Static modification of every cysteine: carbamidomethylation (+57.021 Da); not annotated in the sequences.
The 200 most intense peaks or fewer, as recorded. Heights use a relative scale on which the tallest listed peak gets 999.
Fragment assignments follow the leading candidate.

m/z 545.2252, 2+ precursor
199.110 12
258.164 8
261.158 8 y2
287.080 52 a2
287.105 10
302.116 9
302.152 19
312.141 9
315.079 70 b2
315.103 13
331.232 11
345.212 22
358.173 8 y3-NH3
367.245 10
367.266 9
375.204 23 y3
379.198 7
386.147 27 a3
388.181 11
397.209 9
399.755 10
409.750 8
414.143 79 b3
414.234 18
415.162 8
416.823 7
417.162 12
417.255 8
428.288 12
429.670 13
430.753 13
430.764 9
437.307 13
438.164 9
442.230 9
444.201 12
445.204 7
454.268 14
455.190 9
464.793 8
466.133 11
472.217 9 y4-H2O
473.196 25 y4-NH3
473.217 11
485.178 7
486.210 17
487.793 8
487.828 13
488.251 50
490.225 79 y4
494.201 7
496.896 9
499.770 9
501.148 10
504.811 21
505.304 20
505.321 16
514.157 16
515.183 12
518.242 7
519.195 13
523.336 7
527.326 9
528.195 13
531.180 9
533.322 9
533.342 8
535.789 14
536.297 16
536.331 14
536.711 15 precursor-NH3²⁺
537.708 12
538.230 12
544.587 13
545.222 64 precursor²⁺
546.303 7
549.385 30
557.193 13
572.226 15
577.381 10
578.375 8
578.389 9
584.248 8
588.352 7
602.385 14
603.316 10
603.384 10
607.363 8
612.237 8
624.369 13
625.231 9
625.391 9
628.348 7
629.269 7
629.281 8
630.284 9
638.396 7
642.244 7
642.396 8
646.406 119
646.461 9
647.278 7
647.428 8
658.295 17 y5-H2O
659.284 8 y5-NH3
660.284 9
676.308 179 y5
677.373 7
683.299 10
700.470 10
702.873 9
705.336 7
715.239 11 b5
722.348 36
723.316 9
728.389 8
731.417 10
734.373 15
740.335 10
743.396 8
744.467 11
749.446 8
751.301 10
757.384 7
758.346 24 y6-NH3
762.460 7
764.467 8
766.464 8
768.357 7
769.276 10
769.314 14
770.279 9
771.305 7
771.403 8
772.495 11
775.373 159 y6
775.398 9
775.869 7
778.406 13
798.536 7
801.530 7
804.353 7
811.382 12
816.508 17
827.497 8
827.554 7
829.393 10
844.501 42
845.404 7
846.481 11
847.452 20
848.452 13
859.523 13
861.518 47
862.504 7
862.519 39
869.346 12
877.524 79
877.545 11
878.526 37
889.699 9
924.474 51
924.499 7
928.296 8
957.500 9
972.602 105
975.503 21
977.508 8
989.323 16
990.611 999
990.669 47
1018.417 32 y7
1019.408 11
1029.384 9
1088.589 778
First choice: AY[Phospho]VWDNNK (prob. 99%)
Mods: phosphorylation on Y2
Calculated monoisotopic mass: 1088.4328 Da
Mass error: +2.8 ppm
Explained intensity: 18%
Bond coverage: 6 of 7
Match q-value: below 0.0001
Source protein: Acetyl-CoA carboxylase 1 (ACACA, Q13085)
Organism: Homo sapiens
Observed mass: 1088.436 Da
Residues the ladder does not order: N7-K8

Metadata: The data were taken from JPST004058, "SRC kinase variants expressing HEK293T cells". Source species: Homo sapiens. The sample: strain: HEK293T; material: cell lysate; extract: TiO2 phosphopeptide enrichment. The digesting enzyme was trypsin.